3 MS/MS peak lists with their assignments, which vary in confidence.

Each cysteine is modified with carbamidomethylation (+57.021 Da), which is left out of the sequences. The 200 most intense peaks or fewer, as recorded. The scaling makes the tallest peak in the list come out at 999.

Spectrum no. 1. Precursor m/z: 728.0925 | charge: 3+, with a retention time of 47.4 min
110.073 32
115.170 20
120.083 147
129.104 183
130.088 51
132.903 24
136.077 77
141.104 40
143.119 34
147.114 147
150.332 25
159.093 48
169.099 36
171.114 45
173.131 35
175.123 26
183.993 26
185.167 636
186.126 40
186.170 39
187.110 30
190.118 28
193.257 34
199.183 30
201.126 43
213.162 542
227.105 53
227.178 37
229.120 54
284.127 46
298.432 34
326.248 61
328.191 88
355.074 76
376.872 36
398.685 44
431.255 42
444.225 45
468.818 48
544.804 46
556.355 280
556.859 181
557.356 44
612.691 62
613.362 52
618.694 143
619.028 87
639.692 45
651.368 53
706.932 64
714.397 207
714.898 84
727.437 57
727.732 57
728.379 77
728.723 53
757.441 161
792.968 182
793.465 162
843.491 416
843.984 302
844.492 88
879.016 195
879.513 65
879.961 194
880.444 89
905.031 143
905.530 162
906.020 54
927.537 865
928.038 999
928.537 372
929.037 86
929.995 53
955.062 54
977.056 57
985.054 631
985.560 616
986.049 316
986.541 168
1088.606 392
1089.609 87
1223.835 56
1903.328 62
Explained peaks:
185.167: a2
213.162: b2
129.104: y1-H2O
147.114: y1
328.191: b3
977.056: y18-NH3++
130.088: y1-NH3
186.170: a2 M+1
Best match: VIDPATATSVDLRDIKIVKK 0.60
Neutral mass: 2181.256 Da

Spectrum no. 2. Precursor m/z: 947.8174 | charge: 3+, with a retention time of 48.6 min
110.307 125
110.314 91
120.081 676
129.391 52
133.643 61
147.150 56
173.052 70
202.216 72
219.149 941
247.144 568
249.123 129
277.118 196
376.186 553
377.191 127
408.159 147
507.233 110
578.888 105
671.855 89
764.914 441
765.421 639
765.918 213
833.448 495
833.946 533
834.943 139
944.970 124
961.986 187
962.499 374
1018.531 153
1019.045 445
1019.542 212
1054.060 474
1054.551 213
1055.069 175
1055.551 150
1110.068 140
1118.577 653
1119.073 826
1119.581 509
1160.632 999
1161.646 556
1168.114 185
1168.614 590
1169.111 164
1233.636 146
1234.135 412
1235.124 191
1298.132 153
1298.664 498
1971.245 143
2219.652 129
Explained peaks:
1160.632: y10
219.149: a2
1119.073: y19++ M+1
120.081: immonium F
1118.577: y19++
765.421: y13++ M+1
247.144: b2
376.186: b3
833.946: y14++ M+1
1119.581: y19++ M+2
833.448: y14++
1054.060: y18++
764.914: y13++
1234.135: y21++ M+1
765.918: y13++ M+2
277.118: FE internal
961.986: y16++
1168.114: y20++
1018.531: y17++
1298.132: y22++
408.159: FEM internal
1233.636: y21++
1110.068: y19-NH3++
249.123: FE-CO internal
377.191: b3 M+1
507.233: b4
Best match: VFEMVEALQEHPRDPNQILIGYSR 0.90
Explained intensity: 69%; Organism: Homo sapiens; Neutral mass: 2840.430 Da; Order not fixed by the main ion series: V1-F2, Q9-E10, P12-D14, P15-R24

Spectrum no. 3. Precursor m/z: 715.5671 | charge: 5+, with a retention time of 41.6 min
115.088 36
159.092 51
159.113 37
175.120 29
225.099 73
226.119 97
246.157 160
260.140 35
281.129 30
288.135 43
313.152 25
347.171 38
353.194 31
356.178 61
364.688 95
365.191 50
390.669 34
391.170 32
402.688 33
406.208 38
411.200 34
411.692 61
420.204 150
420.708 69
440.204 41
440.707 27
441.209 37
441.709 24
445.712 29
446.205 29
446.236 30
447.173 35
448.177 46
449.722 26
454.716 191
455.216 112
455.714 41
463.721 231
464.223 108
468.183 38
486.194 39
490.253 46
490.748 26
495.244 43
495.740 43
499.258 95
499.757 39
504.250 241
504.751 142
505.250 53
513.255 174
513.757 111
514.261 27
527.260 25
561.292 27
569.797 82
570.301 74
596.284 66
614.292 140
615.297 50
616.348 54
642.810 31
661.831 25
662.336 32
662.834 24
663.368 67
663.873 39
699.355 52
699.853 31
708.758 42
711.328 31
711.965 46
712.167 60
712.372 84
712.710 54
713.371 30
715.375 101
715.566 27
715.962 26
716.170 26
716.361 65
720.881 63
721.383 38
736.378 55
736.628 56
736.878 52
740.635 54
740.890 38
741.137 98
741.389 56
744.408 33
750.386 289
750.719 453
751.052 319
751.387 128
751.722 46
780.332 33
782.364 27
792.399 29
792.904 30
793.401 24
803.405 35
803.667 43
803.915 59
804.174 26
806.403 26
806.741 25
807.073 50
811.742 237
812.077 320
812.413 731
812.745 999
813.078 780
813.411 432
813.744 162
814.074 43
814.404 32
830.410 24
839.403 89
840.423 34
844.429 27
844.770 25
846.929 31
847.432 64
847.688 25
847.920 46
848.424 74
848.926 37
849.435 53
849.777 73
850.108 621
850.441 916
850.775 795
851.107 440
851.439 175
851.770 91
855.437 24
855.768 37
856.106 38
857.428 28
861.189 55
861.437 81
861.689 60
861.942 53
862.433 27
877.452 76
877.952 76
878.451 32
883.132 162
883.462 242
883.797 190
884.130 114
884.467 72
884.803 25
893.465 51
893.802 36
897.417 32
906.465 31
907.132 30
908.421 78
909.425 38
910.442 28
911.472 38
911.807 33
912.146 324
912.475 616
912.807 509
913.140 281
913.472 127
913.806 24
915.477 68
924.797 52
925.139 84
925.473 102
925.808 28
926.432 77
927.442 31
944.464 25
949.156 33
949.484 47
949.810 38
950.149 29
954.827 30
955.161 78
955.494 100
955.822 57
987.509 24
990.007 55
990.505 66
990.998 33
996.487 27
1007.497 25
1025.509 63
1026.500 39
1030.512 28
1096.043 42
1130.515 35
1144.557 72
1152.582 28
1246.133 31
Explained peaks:
912.475: y24+++
912.807: y24+++ M+1
750.719: y20+++
751.052: y20+++ M+1
913.140: y24+++ M+2
504.250: b10-H2O++
463.721: b9++
454.716: b9-H2O++
513.255: b10++
246.157: y2
420.204: b8++
504.751: b10-H2O++ M+1
614.292: b6
751.387: y20+++ M+2
913.472: y24+++ M+3
455.216: b9-H2O++ M+1
513.757: b10++ M+1
464.223: b9++ M+1
955.494: y25+++ M+1
226.119: PQ internal
839.403: b8
712.372: y19+++
569.797: b11++
955.161: y25+++
908.421: b9-H2O
926.432: b9
877.952: y16++ M+1
877.452: y16++
570.301: b11++ M+1
225.099: SH internal
420.708: b8++ M+1
663.368: y12++
596.284: b6-H2O
990.505: y18++ M+1
720.881: y13++
1025.509: b10
356.178: b7++
411.692: b8-NH3++
712.167: parent-NH3^5
955.822: y25+++ M+2
990.007: y18++
712.710: y19+++ M+1
616.348: y6
505.250: b10-H2O++ M+2
159.092: immonium W
615.297: b6 M+1
711.965: parent-H2O^5
751.722: y20+++ M+3
455.714: b9-H2O++ M+2
663.873: y12++ M+1
909.425: b9-H2O M+1
721.383: y13++ M+1
347.171: b7-H2O++
441.209: PSQQ internal
411.200: b8-H2O++
744.408: y7
878.451: y16++ M+2
353.194: b3
927.442: b9 M+1
846.929: b15++
446.236: y4
175.120: y1
715.566: parent^5
561.292: b11-NH3++
514.261: EDRL internal
313.152: SPQ internal
527.260: b5
1007.497: b10-H2O
855.437: y8-NH3
987.509: y26+++
Best match: KSHSSSPQSVLWN(deam)RPQPSEDRLPSQQGLAEAR 0.85; or KSHSSSPQSVLWNRPQPSEDRLPSQQGLAEAR selected as M+1 0.10
Either deamidation, or the instrument picked a heavier isotope.
Explained intensity: 35%; Organism: Homo sapiens; Neutral mass: 3572.799 Da; Order not fixed by the main ion series: K1-H3, P17-E19, R21-Q25, G27-L28, A29-E30

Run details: The sample was obtained from Homo sapiens. Peptides were produced with trypsin as the protease. Dissociation method: HCD.